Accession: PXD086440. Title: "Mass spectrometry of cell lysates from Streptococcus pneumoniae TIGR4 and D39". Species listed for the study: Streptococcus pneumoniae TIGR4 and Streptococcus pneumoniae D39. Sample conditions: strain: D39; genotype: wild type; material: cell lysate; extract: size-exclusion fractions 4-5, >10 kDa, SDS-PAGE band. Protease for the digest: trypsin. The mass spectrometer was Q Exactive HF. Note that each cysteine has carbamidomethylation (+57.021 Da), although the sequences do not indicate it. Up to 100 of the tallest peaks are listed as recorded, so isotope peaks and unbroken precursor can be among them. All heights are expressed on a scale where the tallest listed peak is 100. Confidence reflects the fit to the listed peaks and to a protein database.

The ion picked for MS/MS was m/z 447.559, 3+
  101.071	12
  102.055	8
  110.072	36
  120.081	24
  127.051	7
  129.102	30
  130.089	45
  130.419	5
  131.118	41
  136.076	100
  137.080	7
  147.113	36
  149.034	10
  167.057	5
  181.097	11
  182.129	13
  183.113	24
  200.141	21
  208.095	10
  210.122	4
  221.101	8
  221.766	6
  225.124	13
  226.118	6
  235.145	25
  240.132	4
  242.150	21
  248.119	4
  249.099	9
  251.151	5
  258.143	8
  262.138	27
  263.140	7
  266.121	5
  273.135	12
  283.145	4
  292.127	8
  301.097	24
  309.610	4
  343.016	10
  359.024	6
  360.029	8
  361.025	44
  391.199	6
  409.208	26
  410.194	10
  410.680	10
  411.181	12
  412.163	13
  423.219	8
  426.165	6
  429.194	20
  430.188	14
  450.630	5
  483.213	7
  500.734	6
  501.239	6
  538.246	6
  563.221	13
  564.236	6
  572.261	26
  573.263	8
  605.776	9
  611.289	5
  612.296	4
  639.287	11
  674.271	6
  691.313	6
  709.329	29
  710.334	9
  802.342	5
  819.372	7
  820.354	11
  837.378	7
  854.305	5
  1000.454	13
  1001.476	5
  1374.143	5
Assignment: LQVYQHYFDK
Match probability: 99%
Chemical formula: C64H89N15O17; Monoisotopic mass: 1339.6561 Da; From protein: Oligoendopeptidase F (pepF, A0A0H2ZL72); Residues: 131-140; Taxon: Streptococcus pneumoniae; Measured neutral mass: 1339.655 Da
Interpreted peaks: 101.071 (immonium Q), 110.072 (immonium H), 120.081 (immonium F), 129.102 (y1-H2O), 136.076 (immonium Y), 137.080 (immonium Y iso1), 147.113 (y1), 225.124 (b2-NH3), 235.145 (int(VY-CO)), 242.150 (b2), 262.138 (y2), 263.140 (int(VY)), 292.127 (int(YQ)), 391.199 (y3-H2O), 409.208 (y3), 410.194 (y6-H2O(2+)), 410.680 (y6-NH3(2+)), 426.165 (int(YFD)), 500.734 (y7(2+)), 501.239 (y7(2+) iso1), 563.221 (int(HYFD)), 572.261 (y4), 573.263 (y4 iso1), 605.776 (y9-NH3(2+)), 691.313 (y5-H2O), 709.329 (y5), 710.334 (y5 iso1), 819.372 (y6-H2O), 820.354 (y6-NH3), 837.378 (y6), 1000.454 (y7)